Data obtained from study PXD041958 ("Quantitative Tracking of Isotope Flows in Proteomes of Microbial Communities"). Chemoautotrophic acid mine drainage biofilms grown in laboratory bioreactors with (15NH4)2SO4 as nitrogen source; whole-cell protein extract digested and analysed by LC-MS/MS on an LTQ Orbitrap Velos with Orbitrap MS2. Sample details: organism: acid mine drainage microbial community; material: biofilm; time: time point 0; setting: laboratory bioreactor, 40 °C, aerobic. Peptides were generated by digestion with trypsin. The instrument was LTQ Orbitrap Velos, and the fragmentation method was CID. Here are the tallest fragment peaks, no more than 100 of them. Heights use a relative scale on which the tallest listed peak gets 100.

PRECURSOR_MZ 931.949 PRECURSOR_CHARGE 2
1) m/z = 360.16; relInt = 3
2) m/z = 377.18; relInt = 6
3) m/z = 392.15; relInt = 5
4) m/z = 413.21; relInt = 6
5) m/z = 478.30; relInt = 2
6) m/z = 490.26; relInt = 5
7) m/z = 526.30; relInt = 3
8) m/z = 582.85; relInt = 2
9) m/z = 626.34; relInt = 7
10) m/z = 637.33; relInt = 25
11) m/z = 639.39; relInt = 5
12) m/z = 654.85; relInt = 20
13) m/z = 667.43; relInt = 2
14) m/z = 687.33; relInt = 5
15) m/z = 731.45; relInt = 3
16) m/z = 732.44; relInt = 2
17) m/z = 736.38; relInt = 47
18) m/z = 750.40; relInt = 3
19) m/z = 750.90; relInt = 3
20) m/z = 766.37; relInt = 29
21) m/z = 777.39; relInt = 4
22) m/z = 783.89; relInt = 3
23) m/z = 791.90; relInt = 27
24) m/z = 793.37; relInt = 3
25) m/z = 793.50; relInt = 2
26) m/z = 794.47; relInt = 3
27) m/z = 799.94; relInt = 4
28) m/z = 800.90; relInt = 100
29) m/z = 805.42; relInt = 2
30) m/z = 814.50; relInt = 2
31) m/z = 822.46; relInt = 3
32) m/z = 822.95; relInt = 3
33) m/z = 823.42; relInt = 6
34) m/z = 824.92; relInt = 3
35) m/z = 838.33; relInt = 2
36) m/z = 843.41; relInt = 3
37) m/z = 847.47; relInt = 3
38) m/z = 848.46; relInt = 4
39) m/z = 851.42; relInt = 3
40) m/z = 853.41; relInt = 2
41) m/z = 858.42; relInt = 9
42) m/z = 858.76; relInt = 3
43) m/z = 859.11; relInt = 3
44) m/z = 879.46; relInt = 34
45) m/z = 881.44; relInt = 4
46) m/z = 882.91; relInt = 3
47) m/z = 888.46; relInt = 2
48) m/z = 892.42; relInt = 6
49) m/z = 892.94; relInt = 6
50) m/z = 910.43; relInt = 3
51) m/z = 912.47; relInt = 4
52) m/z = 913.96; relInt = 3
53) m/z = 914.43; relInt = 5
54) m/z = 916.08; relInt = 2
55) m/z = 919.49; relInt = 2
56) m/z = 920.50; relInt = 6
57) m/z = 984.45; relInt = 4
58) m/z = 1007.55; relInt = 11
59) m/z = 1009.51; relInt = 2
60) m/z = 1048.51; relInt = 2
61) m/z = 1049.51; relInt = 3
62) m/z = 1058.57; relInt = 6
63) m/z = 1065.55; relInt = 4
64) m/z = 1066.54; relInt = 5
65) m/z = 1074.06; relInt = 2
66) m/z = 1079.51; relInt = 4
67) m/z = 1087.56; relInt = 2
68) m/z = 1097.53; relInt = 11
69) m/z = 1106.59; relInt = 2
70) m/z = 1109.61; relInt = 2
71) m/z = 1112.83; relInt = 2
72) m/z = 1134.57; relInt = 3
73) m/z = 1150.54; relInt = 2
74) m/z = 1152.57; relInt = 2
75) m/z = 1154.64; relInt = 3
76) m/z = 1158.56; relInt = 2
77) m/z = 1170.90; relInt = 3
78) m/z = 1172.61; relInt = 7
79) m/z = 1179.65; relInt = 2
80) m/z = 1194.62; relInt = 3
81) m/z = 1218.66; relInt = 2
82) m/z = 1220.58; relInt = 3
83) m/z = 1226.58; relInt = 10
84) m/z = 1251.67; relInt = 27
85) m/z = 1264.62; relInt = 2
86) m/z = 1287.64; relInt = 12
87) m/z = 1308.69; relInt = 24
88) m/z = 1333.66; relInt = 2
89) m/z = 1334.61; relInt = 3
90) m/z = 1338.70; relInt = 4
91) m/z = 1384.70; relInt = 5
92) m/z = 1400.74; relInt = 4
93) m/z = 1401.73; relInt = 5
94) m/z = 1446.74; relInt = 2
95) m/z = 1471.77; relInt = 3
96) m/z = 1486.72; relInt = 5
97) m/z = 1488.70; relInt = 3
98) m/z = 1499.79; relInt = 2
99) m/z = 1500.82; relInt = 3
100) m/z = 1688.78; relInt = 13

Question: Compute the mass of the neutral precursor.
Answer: With 1.00728 as the proton mass, (m/z − 1.00728) × 2 = 1861.883 Da.

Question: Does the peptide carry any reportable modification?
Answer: Yes, the peptide is modified: deamidation on N14.

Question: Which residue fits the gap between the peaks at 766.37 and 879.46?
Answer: Difference 113.09, in line with leucine or isoleucine (L/I) (residue mass 113.08).

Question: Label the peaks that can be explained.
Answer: 377.18 y3 +SN[Deamidated]R; 490.26 y4 +I; 637.33 y5 +F; 766.37 y6 +E; 879.46 y7 +I; 1007.55 y8 +K; 1251.67 y10 +PF; 626.34 y10²⁺; 1308.69 y11 +G; 654.85 y11²⁺; 1471.77 y12 +Y; 736.38 y12²⁺; 800.90 y13²⁺ +E; 858.42 y14²⁺ +D; 392.15 b3 +FDE; 984.45 b8; 1097.53 b9 +I; 1226.58 b10 +E; 1486.72 b12 +FI; 1688.78 b14 +SN[Deamidated]; 791.90 y13-H2O²⁺; 838.33 b7-H2O; 1079.51 b9-H2O

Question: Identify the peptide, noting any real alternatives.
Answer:
1. FDEYGPFKIEFISN[Deamidated]R (confidence 0.98)

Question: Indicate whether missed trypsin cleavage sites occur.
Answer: 1, after K8.

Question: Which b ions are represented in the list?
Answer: b3, b8, b9, b10, b12 and b14.